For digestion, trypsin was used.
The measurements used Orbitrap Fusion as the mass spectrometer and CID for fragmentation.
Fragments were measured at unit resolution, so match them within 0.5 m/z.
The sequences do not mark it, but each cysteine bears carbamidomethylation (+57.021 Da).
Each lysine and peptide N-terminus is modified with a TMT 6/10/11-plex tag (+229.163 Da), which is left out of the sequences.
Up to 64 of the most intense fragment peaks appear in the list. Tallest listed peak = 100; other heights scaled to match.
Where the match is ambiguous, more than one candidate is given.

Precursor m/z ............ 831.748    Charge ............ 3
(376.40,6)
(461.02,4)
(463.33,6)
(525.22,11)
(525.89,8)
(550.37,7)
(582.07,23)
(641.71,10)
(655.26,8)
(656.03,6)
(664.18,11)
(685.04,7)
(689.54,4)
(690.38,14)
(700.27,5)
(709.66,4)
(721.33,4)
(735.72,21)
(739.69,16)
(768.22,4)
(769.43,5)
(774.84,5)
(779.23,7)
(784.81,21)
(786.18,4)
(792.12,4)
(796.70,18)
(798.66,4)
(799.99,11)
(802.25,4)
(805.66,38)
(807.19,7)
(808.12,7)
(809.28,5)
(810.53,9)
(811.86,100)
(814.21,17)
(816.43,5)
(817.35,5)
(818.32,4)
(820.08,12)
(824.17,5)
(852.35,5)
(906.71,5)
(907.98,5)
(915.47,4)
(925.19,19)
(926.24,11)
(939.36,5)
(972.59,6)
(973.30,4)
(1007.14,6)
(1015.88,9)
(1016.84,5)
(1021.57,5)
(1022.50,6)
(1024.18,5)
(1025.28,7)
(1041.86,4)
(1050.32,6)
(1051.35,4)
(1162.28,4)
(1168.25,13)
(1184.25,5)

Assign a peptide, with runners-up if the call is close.
LYGHGYEIFCVTCNSSK, probability 0.99

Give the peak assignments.
525.22 (b7 2+), 582.07 (b8 2+), 655.26 (b9 2+), 664.18 (y4), 700.27 (b4), 735.72 (b10 2+), 784.81 (b11 2+), 824.17 (y5), 915.47 (b13 2+), 925.19 (y6), 926.24 (y6 iso1), 1015.88 (b15 2+)